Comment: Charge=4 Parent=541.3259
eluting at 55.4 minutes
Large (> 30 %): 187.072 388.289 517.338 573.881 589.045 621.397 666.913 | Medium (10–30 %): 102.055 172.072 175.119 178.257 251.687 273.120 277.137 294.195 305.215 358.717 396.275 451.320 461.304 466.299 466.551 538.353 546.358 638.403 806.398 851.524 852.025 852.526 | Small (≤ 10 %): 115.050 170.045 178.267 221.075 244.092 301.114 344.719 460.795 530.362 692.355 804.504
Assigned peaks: 175.119 y1, 396.275 y4²⁺, 460.795 y5²⁺, 517.338 y6²⁺, 573.881 y7²⁺, 638.403 y8²⁺, 666.913 y9²⁺, 589.045 y10³⁺, 621.397 y11³⁺, 115.050 b2, 172.072 b3, 301.114 b4, 273.120 a4, 187.072 internal GE, 244.092 internal GGE, 530.362 internal PK(tmtpro), 102.055 imm E, 305.215 whole tag
Best match: GGGEPK(tmtpro)GELLEAIK(tmtpro)R
P(correct): 0.99
Modified residues: a TMTpro tag on K6 and a TMTpro tag on K14
Formula: C83[13C]14H166N22[15N]4O28
Calculated monoisotopic mass: 2161.2716 Da
Bond coverage: 11 of 14
Source protein: Superoxide dismutase [Mn], mitochondrial (Sod2, P09671)
Residues: 109-123
Taxon: Mus musculus

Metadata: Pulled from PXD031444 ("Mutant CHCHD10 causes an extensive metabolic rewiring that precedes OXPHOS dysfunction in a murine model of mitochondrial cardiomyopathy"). Sample organism: Mus musculus. Experimental condition: material: heart. The digestion used trypsin. Mass spectrometer: Orbitrap Fusion Lumos. Fragmentation method: HCD.